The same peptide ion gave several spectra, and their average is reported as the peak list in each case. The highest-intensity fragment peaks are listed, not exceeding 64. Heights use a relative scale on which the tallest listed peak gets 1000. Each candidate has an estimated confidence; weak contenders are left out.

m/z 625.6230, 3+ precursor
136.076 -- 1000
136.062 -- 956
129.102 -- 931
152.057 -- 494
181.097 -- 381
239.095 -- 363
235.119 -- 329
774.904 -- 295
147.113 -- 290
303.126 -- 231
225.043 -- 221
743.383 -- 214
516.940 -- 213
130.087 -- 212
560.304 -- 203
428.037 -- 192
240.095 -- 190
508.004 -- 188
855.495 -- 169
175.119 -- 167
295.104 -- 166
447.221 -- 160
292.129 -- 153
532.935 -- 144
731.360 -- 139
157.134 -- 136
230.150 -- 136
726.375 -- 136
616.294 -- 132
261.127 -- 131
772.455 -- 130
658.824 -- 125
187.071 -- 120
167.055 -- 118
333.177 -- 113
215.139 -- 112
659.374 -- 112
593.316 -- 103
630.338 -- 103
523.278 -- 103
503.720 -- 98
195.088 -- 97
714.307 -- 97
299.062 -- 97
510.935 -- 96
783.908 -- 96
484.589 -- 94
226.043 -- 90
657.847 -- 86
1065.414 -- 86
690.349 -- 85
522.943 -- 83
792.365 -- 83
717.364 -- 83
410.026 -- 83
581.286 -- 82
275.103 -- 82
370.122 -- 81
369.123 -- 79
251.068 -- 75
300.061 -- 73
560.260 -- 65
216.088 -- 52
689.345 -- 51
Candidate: YQGGH(ph)NAGHTLVINGEK
Probability correct: 0.99
Modified residues: phosphorylation on H5 | Chemical formula: C77H120N25O28P | Protein's organism: Escherichia coli
Annotation: 129.102 -> y1-H2O, 130.087 -> y1-NH3, 136.076 -> imm. Y, 147.113 -> y1, 275.103 -> b2-NH3, 292.129 -> b2, 333.177 -> y3, 369.123 -> b6++, 447.221 -> y4, 560.304 -> y5, 659.374 -> y6, 772.455 -> y7, 792.365 -> y15++, 855.495 -> y8-H2O

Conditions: Derived from Escherichia coli. Fragmentation = HCD.